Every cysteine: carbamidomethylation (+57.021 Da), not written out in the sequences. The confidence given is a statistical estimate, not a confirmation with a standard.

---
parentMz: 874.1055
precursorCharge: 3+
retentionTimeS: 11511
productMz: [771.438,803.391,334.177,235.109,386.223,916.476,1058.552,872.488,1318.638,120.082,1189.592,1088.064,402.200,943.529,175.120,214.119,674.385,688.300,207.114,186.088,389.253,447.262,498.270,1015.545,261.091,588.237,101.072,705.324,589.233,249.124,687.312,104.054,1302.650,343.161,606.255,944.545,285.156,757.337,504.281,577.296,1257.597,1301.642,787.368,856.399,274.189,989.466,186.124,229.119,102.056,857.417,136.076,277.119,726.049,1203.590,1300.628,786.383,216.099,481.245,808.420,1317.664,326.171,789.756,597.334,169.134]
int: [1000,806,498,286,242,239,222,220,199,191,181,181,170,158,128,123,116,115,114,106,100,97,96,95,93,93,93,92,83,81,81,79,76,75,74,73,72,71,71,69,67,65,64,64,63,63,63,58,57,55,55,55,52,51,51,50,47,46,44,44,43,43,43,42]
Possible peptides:
  SFVLPVESTQDVSSQ[Deamidated]VIPESSEVR, fairly high
  SFVLPVESTQDVSSQVIPESSEVR as its M+1 isotope, very low
The extra dalton could be deamidation or an isotope peak.
Molecular formula: C113H182N28O43; Calculated monoisotopic mass: 2619.2916 Da; Share of listed intensity explained: 39%; Backbone bonds with an ion: 12 of 23; From protein: Beta/gamma crystallin domain-containing protein 1 (CRYBG1, Q9Y4K1); Species: Homo sapiens; Neutral mass: 2619.295 Da; Order taken from the database: S1-F2, P5-V6, E7-D11, S13-Q15, P18-E19, S20-E22
Fragment matches for the leading candidate:
imm. Q	101.072
imm. E	102.056
imm. F	120.082
y1	175.120
a2	207.114
b2	235.109
y2	274.189
PVE internal	326.171
b3	334.177
QDV internal	343.161
y7++	402.200
b4	447.262
y5	577.296
y7	803.391
y8	916.476
y18++	989.466
y9	1015.545
b11	1203.590
b12	1302.650
Probably mixed in: EFSNQVVGQVNVEMDATPGIDLTR, charge 3, m/z 873.76; its peaks: b2 277.119, y3 389.253, y4 504.281, b5 606.255, y6 674.385, b6 705.324, y7 771.438, y8 872.488, y9 943.529, y10 1058.552, y11 1189.592, y12 1318.638

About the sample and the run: The analysed material came from Homo sapiens. Experimental condition: material: cell line; clinical group: cervical cancer; strain: ME180C13. The digestion used trypsin. Peptides were fragmented with HCD.